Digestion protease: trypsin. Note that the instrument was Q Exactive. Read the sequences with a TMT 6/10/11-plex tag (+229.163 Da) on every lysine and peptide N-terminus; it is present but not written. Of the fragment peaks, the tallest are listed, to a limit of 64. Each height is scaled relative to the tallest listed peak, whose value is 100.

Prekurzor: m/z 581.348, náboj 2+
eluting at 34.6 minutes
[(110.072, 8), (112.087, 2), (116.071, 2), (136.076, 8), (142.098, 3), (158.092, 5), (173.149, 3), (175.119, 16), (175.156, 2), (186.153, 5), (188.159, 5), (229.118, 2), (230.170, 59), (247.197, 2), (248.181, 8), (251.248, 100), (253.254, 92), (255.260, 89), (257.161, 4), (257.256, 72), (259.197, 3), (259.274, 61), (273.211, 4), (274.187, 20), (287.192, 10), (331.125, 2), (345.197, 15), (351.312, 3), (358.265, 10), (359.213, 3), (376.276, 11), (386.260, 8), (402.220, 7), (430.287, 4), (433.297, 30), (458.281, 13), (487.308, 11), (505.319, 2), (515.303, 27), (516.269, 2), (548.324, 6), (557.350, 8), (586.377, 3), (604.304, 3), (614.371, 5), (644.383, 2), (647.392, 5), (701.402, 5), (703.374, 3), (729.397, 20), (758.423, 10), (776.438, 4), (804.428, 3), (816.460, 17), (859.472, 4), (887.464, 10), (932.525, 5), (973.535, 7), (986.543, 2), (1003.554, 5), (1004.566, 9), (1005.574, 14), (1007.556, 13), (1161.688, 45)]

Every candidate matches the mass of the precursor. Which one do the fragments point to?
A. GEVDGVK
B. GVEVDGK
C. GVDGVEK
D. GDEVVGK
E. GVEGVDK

B, which is GVEVDGK. Matched b and y ions: 4 for A, 10 for B, 5 for C, 5 for D and 6 for E.

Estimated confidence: firm
Peak identities: cleaved tag 230.17 | parent 1161.69 | y2 433.30 | b3 515.30 | b5 729.40 | a3 487.31 | y1 376.28 | y5-H2O 758.42 | b1 287.19 | a2 358.27 | b2 386.26 | y3 548.32 | b4 614.37 | y4 647.39 | y5 776.44 | a4 586.38 | a1 259.20
Apparently also in the isolation window: DLVSGGEVR, charge 2, m/z 580.83; its peaks: y1 175.12 | y2 274.19 | b2 458.28 | b3 557.35 | y6 604.30 | b4 644.38 | b5 701.40 | y7 703.37 | y8 816.46 | b7 887.46